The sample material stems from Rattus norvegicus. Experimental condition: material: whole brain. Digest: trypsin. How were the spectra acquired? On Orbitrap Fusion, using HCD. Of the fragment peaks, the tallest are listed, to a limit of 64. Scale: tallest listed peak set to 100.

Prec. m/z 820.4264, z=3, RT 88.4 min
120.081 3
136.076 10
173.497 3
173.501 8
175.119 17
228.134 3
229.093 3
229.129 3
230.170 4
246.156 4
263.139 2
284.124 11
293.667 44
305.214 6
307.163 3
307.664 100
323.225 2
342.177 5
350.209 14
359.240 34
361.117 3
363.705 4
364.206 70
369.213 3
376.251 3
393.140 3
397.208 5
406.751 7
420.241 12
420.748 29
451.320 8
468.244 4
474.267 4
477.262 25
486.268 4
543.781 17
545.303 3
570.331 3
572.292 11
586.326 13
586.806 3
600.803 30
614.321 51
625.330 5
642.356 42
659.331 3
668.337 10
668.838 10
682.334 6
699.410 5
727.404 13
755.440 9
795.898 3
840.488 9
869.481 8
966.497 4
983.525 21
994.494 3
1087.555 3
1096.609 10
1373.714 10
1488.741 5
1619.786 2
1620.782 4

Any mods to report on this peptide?
Yes. To be listed: a TMTpro tag on the N-terminus.

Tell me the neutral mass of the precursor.
The calculation (m/z − 1.00728) × 3 returns 2458.257 Da.

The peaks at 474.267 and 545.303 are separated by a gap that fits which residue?
The spacing of 71.036 matches alanine (A), whose residue mass is 71.037.

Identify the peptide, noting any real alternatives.
[+304.2071]-DGHLLMDGGYINNLPADIAR [almost certain]

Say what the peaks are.
imm(Y) (136.076) | y1+ (175.119) | int. IN (228.134) | int. NN (229.093) | y2-NH3+ (229.129) | y2+ (246.156) | int. PAD (284.124) | cleaved tag (305.214) | b3++ (307.664) | int. INN (342.177) | y3+ (359.240) | int. MDGG (361.117) | b4++ (364.206) | int. DGGY (393.140) | int. LPAD (397.208) | b1+ (420.241) | b5++ (420.748) | int. PADIA (468.244) | y4+ (474.267) | b2+ (477.262) | b6++ (486.268) | b7++ (543.781) | y5+ (545.303) | b8++ (572.292) | a3+ (586.326) | b9++ (600.803) | b3+ (614.321) | y6-NH3+ (625.330) | y6+ (642.356) | b10++ (682.334) | a4+ (699.410) | b4+ (727.404) | y7+ (755.440) | b12++ (795.898) | b5+ (840.488) | y8+ (869.481) | y9-NH3+ (966.497) | y9+ (983.525) | y10+ (1096.609) | y13+ (1373.714) | y14+ (1488.741) | y15+ (1619.786) | y15+ M+1 (1620.782)

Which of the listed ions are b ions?
b1, b2, b3, b4, b5, b6, b7, b8, b9, b10 and b12.